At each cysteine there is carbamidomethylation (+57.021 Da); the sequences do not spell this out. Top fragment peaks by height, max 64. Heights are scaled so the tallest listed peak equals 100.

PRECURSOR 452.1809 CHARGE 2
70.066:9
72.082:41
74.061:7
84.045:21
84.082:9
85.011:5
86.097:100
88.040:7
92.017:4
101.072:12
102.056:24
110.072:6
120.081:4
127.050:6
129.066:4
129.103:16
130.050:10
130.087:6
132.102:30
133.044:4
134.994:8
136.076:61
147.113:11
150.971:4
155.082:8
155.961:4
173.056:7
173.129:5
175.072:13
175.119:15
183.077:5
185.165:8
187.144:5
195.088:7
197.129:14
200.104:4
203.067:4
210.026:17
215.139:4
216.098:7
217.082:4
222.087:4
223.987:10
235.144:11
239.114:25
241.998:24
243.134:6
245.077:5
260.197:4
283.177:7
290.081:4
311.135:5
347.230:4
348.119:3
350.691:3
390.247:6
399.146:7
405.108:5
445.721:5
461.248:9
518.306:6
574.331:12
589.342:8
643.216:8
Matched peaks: y1+ 132.102, b2+ 239.114, b3+ 399.146, b5+ 643.216, y2-H2O+ 243.134, a1+ 74.061, int. CED 405.108, E-H2O immonium 84.045, L/I immonium 86.097, D immonium 88.040, E immonium 102.056, H immonium 110.072, C(cam) immonium 133.044
Likeliest peptide: THCEDEL
Match confidence: more likely than not, 80%
Not ruled out: anything else (less likely, 20%)

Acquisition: The study asks how coral proteomes relate to susceptibility to thermal bleaching. Colonies of Montipora capitata were split in half; one half was heated to 30°C to induce bleaching while the other stayed at ambient 25°C, and samples were taken before bleaching and at time points through recovery. Recorded for this sample: organism: Montipora capitata; material: coral tissue and skeletal matrix. The digestion used trypsin. Instrument: Q Exactive (fragmentation by HCD).